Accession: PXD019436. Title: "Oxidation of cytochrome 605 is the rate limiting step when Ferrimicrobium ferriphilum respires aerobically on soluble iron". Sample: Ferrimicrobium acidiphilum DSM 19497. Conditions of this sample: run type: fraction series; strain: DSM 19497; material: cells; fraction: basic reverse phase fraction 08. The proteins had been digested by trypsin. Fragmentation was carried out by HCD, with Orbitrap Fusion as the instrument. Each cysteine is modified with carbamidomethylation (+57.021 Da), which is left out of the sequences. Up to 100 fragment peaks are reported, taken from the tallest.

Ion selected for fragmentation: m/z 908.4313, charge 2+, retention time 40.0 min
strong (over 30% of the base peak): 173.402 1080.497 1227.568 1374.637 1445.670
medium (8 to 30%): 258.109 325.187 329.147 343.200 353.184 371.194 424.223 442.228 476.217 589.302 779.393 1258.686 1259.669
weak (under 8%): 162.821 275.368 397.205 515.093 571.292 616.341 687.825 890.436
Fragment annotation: 616.341 (y5+), 1080.497 (y9+), 1227.568 (y10+), 1374.637 (y11+), 687.825 (y11++), 1445.670 (y12+), 258.109 (b3+), 371.194 (b4+), 442.228 (b5+), 589.302 (b6+), 890.436 (y7-H2O+), 353.184 (b4-H2O+), 424.223 (b5-H2O+), 571.292 (b6-H2O+), 343.200 (a4+)
Possible identities:
1. EGAIAFFGDQ[+0.9840]YQDVVR	80%
2. something unlisted	20%
Precursor neutral mass: 1814.848 Da